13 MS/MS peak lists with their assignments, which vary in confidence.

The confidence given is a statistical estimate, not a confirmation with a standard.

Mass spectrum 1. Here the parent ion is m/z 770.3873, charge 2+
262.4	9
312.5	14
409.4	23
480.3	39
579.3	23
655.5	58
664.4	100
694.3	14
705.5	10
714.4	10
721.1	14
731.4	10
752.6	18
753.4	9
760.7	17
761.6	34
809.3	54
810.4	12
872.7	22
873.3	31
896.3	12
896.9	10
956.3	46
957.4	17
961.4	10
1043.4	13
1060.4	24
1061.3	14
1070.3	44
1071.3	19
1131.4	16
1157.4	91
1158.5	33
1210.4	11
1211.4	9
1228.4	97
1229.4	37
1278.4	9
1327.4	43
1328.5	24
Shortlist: {"VLVASNFDDVAFDK": "99%"}
Calculated mass: 1538.7617 Da
Source protein: Protein disulfide-isomerase (BEMITA_LOCUS9406, A0A9P0AFJ2)
Order taken from the database: D13-K14
What each peak is:
480.3 y4
694.3 y6
809.3 y7
956.3 y8
1070.3 y9
1157.4 y10
1228.4 y11
1327.4 y12
664.4 y12 2+
721.1 y13 2+
731.4 b7
961.4 b9
1060.4 b10
1131.4 b11
1278.4 b12
1210.4 y11-H2O
714.4 b7-NH3
1043.4 b10-NH3
579.3 y5 or y10 2+
761.6 p-H2O 2+
810.4 y7 13C
957.4 y8 13C
1061.3 b10 13C
1071.3 y9 13C
1158.5 y10 13C
1211.4 y11-H2O 13C
1229.4 y11 13C
1328.5 y12 13C

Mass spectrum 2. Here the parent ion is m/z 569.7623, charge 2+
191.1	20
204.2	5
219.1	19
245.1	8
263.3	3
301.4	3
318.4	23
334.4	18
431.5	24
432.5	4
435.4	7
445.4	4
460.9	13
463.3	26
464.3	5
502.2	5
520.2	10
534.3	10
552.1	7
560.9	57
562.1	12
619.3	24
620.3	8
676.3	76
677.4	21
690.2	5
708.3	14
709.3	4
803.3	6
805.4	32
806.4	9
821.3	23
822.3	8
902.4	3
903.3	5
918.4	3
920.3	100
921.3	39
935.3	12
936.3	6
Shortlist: {"AFDEGGMINGK": "99%"}
Calculated mass: 1137.5125 Da
Source protein: EF-hand domain-containing protein (BEMITA_LOCUS13021, A0A9P0FA61)
Order taken from the database: G6-M7, G10-K11
What each peak is:
204.2 y2
318.4 y3
431.5 y4
619.3 y6
676.3 y7
805.4 y8
920.3 y9
460.9 y9 2+
534.3 y10 2+
219.1 b2
463.3 b4
520.2 b5
708.3 b7
821.3 b8
935.3 b9
902.4 y9-H2O
903.3 y9-NH3
445.4 b4-H2O
502.2 b5-H2O
690.2 b7-H2O
803.3 b8-H2O
918.4 b9-NH3
191.1 a2
435.4 a4
560.9 p-H2O 2+
432.5 y4 13C
464.3 b4 13C
620.3 y6 13C
677.4 y7 13C
709.3 b7 13C
806.4 y8 13C
822.3 b8 13C
921.3 y9 13C
936.3 b9 13C

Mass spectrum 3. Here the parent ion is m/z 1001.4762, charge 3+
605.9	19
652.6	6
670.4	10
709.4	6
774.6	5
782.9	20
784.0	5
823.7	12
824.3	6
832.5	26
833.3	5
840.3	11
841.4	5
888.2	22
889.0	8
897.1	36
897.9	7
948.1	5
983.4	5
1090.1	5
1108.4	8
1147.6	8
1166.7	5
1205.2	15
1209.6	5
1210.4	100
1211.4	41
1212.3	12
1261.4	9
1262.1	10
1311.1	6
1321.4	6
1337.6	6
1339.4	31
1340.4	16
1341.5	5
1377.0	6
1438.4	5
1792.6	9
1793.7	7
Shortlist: {"YSMVIDDGKVTQLNVEPDGTGLSC(mmts)SLSK": "99%"}
Calculated mass: 3001.4083 Da
Source protein: Peroxiredoxin-5 (BEMITA_LOCUS13945, A0A9P0AQ96)
Order taken from the database: Y1-M3, G8-V10, L13-N14, P17-T20, G21-K28
What each peak is:
840.3 y8
1210.4 y12
605.9 y12 2+
1339.4 y13
1438.4 y14
948.1 y18 2+
1090.1 y21 2+
1147.6 y22 2+
1205.2 y23 2+
1261.4 y24 2+
1311.1 y25 2+
709.4 b6
1108.4 b10
1209.6 b11
1337.6 b12
782.9 b14 2+
832.5 b15 2+
1792.6 b16
897.1 b16 2+
1321.4 y13-H2O
670.4 y13 2+ or y6
823.7 b15-H2O 2+ or b15-NH3 2+
841.4 y8 13C
1211.4 y12 13C
1340.4 y13 13C

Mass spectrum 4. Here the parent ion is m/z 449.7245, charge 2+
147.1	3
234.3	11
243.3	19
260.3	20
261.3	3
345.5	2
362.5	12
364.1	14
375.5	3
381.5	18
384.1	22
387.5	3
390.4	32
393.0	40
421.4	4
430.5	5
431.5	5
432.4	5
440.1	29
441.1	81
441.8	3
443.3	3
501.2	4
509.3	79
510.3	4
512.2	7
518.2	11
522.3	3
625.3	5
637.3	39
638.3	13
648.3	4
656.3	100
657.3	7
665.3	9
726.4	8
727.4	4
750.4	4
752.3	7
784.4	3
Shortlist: {"GGQFGAFSK": "99%"}
Calculated mass: 897.4345 Da
Source protein: Cytochrome b-c1 complex subunit Rieske, mitochondrial (BEMITA_LOCUS2088, A0A9P0A266)
Order taken from the database: G5-A6
What each peak is:
147.1 y1
234.3 y2
509.3 y5
656.3 y6
784.4 y7
393.0 y7 2+
421.4 y8 2+
518.2 b6
665.3 b7
752.3 b8
364.1 y3-NH3
501.2 b6-NH3
648.3 b7-NH3
441.1 p-H2O 2+
510.3 y5 13C
657.3 y6 13C

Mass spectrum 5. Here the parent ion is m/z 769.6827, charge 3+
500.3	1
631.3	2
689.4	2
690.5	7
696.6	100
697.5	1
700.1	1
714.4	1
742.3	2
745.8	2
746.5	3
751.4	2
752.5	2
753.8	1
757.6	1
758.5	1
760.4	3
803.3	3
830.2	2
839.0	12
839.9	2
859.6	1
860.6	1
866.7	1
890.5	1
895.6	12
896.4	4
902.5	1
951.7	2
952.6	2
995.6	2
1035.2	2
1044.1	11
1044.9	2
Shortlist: {"AC(mmts)PSLLEGIQVDC(mmts)YGGHSPLR": "90%"}
Calculated mass: 2306.0316 Da
Source protein: Ribosome-recycling factor, mitochondrial (BEMITA_LOCUS4707, A0A9P0C8Z1)
Order taken from the database: A1-C2, P3-L5, I9-R21
What each peak is:
745.8 y13 2+
839.0 y15 2+
895.6 y16 2+
1044.1 y19 2+
696.6 y19 3+
760.4 b7

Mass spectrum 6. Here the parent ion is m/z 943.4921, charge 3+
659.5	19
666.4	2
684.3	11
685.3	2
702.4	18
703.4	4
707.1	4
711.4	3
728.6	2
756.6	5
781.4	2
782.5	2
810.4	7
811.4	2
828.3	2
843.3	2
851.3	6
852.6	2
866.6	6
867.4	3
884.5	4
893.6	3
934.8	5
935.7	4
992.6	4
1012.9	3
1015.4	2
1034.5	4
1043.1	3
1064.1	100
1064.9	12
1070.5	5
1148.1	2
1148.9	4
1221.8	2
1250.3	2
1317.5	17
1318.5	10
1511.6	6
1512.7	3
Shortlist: {"IMTEAGVPPGVVNFVPADGPVFGDTITK": "60%"}
What each peak is:
1317.5 y13
659.5 y13 2+
782.5 y15 2+
1064.1 y21 2+
702.4 b7
1511.6 b15
756.6 b15 2+
684.3 b7-H2O
685.3 b7-H2O 13C
703.4 b7 13C
1318.5 y13 13C
1512.7 b15 13C

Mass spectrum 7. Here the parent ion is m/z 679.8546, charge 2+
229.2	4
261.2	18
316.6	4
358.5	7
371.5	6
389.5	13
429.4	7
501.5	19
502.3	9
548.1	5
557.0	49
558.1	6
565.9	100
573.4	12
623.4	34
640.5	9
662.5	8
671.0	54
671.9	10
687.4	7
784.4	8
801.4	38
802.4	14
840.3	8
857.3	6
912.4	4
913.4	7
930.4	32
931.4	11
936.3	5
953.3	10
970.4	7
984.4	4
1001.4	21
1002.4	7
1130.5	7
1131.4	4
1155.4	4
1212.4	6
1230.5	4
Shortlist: {"LDEAENNALKGGK": "90%"}
Calculated mass: 1357.6838 Da
Source protein: Myosin heavy chain, muscle (BEMITA_LOCUS1370, A0A9P0A0Z4)
Order taken from the database: none
What each peak is:
261.2 y3
389.5 y4
573.4 y6
687.4 y7
801.4 y8
930.4 y9
1001.4 y10
501.5 y10 2+
1130.5 y11
565.9 y11 2+
623.4 y12 2+
229.2 b2
429.4 b4
857.3 b8
970.4 b9
1155.4 b11
1212.4 b12
784.4 y8-NH3
912.4 y9-H2O
913.4 y9-NH3
984.4 y10-NH3
557.0 y11-H2O 2+
840.3 b8-NH3
953.3 b9-NH3
671.0 p-H2O 2+
802.4 y8 13C
931.4 y9 13C
1002.4 y10 13C
1131.4 y11 13C

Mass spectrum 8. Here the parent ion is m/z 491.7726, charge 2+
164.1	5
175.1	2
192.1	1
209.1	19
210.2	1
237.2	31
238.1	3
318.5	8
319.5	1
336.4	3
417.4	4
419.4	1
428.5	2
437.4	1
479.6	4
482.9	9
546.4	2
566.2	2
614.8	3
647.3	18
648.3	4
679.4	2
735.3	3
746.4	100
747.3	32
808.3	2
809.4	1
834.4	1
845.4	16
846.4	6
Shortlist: {"HVVTEIER": "90%"}
Calculated mass: 981.5243 Da
Source protein: Galactokinase (BEMITA_LOCUS3574, A0A9P0A4B1)
Order taken from the database: none
What each peak is:
175.1 y1
417.4 y3
546.4 y4
647.3 y5
746.4 y6
845.4 y7
237.2 b2
336.4 b3
679.4 b6
808.3 b7
318.5 b3-H2O
209.1 a2
482.9 p-H2O 2+
648.3 y5 13C
747.3 y6 13C
809.4 b7 13C
846.4 y7 13C

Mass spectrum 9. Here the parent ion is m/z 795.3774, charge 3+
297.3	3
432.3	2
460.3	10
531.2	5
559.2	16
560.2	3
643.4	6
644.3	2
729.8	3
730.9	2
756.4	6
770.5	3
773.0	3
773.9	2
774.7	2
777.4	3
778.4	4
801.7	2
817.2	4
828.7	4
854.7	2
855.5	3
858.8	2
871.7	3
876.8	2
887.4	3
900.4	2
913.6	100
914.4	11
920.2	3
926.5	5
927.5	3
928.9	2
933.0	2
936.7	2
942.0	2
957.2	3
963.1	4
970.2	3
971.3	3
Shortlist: {"(pyro)-QGQYVPM(ox)AIEDQVAVIYC(mmts)GVR": "90%"}
Calculated mass: 2383.1011 Da
Source protein: ATP synthase subunit alpha (BEMITA_LOCUS592, A0A9N9ZZH8)
Order taken from the database: Q1-Q3, P6-V13, V15-I16, Y17-R21
What each peak is:
643.4 y5
855.5 y7
926.5 y8
913.6 y16 2+
963.1 y17 2+
297.3 b3
460.3 b4
559.2 b5 or b10 2+
644.3 y5 13C
927.5 y8 13C

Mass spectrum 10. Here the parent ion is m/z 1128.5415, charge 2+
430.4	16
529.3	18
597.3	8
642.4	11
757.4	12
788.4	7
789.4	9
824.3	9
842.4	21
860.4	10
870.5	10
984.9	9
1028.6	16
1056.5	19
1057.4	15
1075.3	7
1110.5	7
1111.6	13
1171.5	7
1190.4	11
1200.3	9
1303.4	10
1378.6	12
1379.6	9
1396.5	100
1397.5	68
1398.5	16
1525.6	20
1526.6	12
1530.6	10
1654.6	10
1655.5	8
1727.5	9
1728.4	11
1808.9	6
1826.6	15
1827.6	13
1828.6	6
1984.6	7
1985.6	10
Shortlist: {"TVSWQEEPQDGELDIVGTPR": "99%"}
Calculated mass: 2255.0706 Da
Source protein: GTP cyclohydrolase 1 (A0A7S5HG72)
Order taken from the database: T1-V2, W4-Q5, P8-Q9, G11-E12, G17-T18, P19-R20
What each peak is:
430.4 y4
529.3 y5
642.4 y6
757.4 y7
870.5 y8
1056.5 y10
1171.5 y11
1396.5 y13
1525.6 y14
1654.6 y15
984.9 y17 2+
1028.6 y18 2+
860.4 b7
1200.3 b10
1727.5 b15
1826.6 b16
1984.6 b18
1378.6 y13-H2O
842.4 b7-H2O
1808.9 b16-H2O
1379.6 y13-H2O 13C
1397.5 y13 13C
1526.6 y14 13C
1655.5 y15 13C
1728.4 b15 13C
1827.6 b16 13C
1985.6 b18 13C

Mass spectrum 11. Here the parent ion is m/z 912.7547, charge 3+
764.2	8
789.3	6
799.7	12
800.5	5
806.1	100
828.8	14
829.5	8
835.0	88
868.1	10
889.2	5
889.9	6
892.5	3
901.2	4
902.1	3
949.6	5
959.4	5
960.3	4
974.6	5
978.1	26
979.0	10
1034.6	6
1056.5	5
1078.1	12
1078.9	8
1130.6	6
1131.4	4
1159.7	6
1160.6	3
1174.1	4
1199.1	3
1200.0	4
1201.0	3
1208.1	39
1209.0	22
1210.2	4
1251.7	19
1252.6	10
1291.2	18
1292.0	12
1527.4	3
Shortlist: {"AYSPYSLGYHAPLYGHGLGYSYYH": "99%"}
Calculated mass: 2735.2445 Da
Source protein: Cuticle protein (BEMITA_LOCUS6583, A0A9P0AC05)
Order taken from the database: A1-Y2, P12-H16, G17-L18, G19-Y23
What each peak is:
789.3 y6
959.4 y8
764.2 y13 2+
799.7 y14 2+
868.1 y15 2+
949.6 y16 2+
978.1 y17 2+
1034.6 y18 2+
1078.1 y19 2+
1159.7 y20 2+
1208.1 y21 2+
806.1 y21 3+
1251.7 y22 2+
835.0 y22 3+
1291.2 b23 2+
1199.1 y21-H2O 2+
828.8 y22-H2O 3+
960.3 y8 13C

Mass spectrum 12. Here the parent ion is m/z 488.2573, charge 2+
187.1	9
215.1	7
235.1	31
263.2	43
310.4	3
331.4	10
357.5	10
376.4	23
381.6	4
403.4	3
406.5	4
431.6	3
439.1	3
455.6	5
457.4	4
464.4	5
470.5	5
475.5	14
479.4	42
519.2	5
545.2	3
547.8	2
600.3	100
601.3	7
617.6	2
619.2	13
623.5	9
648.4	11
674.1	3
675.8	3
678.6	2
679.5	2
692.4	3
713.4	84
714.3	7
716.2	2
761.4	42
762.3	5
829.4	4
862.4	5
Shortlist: {"C(mmts)IIPNELK": "75%"}
What each peak is:
600.3 y5
713.4 y6
357.5 y6 2+
263.2 b2
376.4 b3
716.2 b6
829.4 b7
235.1 a2
479.4 p-H2O 2+
601.3 y5 13C
714.3 y6 13C

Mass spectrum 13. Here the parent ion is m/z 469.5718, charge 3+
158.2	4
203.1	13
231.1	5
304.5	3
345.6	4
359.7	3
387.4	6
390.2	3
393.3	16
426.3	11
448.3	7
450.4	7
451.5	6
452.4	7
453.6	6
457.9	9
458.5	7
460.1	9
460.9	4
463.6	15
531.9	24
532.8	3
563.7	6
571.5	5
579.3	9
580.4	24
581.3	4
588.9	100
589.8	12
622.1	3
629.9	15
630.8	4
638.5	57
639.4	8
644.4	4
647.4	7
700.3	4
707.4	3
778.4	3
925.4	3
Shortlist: {"MVNHFAQEFKR": "99%"}
Calculated mass: 1405.6925 Da
Source protein: Heat shock 70 kDa protein cognate 4 (hsp70, Q45XA6)
Order taken from the database: F9-R11
What each peak is:
450.4 y3
579.3 y4
707.4 y5
778.4 y6
925.4 y7
531.9 y8 2+
588.9 y9 2+
393.3 y9 3+
638.5 y10 2+
426.3 y10 3+
231.1 b2
700.3 b6
158.2 y1-NH3
203.1 a2

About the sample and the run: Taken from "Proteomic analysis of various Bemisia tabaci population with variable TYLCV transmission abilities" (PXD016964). Biological source: Bemisia tabaci. Conditions of this sample: material: whole adult insects; medium: cotton seedlings. Proteins were subjected to digestion with trypsin. The mass spectrometer used for acquisition was LTQ Orbitrap Velos. Low-resolution MS/MS; allow 0.5 m/z on fragment masses.